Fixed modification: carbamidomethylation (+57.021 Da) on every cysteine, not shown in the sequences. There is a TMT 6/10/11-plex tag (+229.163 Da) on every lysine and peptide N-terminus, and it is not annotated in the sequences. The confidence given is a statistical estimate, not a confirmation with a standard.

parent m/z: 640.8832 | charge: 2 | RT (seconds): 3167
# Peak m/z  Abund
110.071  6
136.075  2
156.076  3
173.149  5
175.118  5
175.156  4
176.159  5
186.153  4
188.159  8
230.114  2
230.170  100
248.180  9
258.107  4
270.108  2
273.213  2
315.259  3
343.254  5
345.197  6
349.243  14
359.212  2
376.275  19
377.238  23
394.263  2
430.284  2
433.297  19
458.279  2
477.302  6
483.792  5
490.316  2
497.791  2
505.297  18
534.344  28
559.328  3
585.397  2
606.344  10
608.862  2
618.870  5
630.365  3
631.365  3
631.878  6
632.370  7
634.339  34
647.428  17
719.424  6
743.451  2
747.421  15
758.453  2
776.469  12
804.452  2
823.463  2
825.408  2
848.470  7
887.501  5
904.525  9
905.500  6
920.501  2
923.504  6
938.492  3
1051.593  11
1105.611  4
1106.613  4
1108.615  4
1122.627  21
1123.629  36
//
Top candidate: FQEITGK (confidence 99%)
Modifications: only the fixed ones; Molecular formula: C53[13C]8H99N11[15N]2O16; Calculated mass: 1279.7542 Da; Precursor mass error: -1.8 ppm; Intensity explained: 63%; Backbone bonds with an ion: 6 of 6; Neutral mass: 1279.752 Da
Fragment annotation: 230.114 int QE-CO, 230.170 cleaved tag, 258.107 int QE, 349.243 a1, 376.275 y1, 377.238 b1, 433.297 y2, 477.302 a2, 505.297 b2, 534.344 y3, 606.344 a3, 631.878 p-H2O++, 632.370 p-NH3++, 634.339 b3, 647.428 y4, 719.424 a4, 747.421 b4, 758.453 y5-H2O, 776.469 y5, 848.470 b5, 887.501 y6-NH3, 904.525 y6

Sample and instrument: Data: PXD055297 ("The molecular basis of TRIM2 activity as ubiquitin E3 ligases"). Species listed for the study: Homo sapiens and Mus musculus. Protease used: trypsin. Spectra were acquired by HCD fragmentation.